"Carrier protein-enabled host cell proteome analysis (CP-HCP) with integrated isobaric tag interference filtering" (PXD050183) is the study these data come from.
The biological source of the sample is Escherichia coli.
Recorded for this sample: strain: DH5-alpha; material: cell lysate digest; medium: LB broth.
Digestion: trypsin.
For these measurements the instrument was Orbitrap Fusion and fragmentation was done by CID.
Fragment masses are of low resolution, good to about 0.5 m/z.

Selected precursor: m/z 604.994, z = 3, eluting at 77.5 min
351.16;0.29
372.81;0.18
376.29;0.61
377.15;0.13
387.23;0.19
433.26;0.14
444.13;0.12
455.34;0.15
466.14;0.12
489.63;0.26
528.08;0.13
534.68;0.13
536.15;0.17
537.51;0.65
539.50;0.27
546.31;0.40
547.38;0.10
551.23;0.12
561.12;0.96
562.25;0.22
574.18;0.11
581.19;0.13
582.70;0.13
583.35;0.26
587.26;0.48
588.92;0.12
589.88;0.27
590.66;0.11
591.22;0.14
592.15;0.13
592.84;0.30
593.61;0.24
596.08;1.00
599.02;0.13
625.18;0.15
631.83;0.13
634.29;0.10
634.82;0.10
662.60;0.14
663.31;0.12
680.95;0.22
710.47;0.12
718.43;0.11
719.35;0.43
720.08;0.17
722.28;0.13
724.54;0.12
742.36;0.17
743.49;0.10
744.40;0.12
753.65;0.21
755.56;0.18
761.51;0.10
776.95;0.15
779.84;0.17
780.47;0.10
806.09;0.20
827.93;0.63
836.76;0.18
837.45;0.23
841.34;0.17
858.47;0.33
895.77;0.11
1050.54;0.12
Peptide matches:
1. GLAQGTDVSFGSFGLK(tmt) 99%
Modifications: a TMT 6/10/11-plex tag on K16 | Formula: C79[13C]4H130N19[15N]O25 | Calculated mass: 1811.9621 Da | Backbone bonds with an ion: 7 of 15 | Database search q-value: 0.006 | Source protein: Large ribosomal subunit protein uL16 (rplP, P0ADY9) | Taxon: Escherichia coli | Neutral mass: 1811.960 Da
Marked peaks: {"y1": 376.29, "y1 isotope": 377.15, "y3": 546.31, "y3 isotope": 547.38, "b12++": 561.12, "b13++ or y10-H2O++": 634.29, "b15++": 719.35, "y12++": 722.28, "b8": 742.36, "b8 isotope": 743.49, "y5": 780.47, "y6": 837.45}